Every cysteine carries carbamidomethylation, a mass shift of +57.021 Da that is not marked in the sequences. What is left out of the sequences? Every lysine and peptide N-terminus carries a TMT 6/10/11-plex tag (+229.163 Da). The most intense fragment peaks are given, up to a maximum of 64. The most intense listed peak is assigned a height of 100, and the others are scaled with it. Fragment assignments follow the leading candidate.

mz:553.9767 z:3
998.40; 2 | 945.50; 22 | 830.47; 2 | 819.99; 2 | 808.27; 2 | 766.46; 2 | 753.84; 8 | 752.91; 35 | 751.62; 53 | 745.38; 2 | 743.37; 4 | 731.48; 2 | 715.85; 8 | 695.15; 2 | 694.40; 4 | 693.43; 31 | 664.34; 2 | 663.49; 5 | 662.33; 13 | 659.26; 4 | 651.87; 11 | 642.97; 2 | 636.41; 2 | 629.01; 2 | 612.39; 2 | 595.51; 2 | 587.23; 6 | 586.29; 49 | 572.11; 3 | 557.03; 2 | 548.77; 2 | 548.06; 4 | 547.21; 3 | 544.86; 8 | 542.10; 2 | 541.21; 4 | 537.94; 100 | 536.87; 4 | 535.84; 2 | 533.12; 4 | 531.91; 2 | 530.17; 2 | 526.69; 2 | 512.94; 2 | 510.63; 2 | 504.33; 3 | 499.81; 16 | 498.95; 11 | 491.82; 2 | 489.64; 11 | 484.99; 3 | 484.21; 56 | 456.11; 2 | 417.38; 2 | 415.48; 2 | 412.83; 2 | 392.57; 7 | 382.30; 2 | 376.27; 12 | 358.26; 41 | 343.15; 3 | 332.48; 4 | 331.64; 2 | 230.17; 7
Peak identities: no ion series assigned
Suggested sequence: none found
Neutral mass: 1658.908 Da

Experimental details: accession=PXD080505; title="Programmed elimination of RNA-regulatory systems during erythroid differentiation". The study covers Homo sapiens and Mus musculus. Recorded for this sample: material: sorted blood reticulocytes; method: TMT multiplexed, SPS-MS3 with FAIMS; fraction: BPRP fraction 04. Peptides were produced with trypsin as the protease. For these spectra the fragmentation method was CID. MS2 resolution: low (0.5 m/z tolerance).